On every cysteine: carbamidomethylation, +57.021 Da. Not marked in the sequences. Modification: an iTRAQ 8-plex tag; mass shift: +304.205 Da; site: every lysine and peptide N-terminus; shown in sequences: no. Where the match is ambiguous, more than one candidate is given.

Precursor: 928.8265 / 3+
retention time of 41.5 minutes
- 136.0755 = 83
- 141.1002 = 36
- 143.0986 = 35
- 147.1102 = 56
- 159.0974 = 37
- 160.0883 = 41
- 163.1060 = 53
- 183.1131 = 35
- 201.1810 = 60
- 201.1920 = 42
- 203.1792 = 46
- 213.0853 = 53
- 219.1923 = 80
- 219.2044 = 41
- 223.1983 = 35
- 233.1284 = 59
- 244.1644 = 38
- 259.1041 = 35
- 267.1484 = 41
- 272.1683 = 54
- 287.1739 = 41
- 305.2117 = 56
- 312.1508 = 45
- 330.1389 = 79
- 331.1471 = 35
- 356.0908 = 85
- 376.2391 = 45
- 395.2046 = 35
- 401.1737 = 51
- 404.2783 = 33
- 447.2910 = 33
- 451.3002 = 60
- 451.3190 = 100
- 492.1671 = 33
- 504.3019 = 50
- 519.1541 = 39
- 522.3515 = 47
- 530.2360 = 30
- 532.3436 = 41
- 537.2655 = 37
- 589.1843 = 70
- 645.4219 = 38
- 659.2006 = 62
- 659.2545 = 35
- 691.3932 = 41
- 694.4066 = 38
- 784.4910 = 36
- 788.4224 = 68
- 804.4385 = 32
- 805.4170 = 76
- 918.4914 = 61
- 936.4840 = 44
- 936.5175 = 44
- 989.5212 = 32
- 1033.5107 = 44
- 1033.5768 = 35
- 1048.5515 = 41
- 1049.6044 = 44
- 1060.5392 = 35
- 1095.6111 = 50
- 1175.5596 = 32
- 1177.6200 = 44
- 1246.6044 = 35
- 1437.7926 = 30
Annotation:
mz,ion
451.32,y1 +K
522.35,y2 +A
784.49,y4 +VY
447.29,b2 +AA
504.30,b3 +G
805.42,b5 +WD
918.49,b6 +L
1033.51,b7 +D
136.08,imm(Y)
305.21,cleaved tag
Candidates, best first:
1. AAGWDLDAAANSIEPDVVYAK | 0.90
PTMs: only the fixed ones | Chemical formula: C111[13C]14H194N30[15N]2O39 | Theoretical neutral mass: 2783.4591 Da | Precursor mass error: -0.5 ppm | Protein match: Uncharacterized protein (Ahy_A02g006360, A0A445E9J8) | Location: 209-229 | Order not fixed by the main ion series: A1-A2, W4-D5, A8-V17, V18-Y19

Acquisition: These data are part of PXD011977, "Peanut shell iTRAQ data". The sample was sourced from Arachis hypogaea. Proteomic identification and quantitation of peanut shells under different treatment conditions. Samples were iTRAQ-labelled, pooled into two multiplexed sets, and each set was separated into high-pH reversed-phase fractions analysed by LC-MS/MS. Sample details: run type: fraction series; material: shell; extract: high-pH reversed-phase peptide fraction; itraq channels: mixed treatment conditions. The proteins were cleaved with trypsin. Instrument: TripleTOF 5600.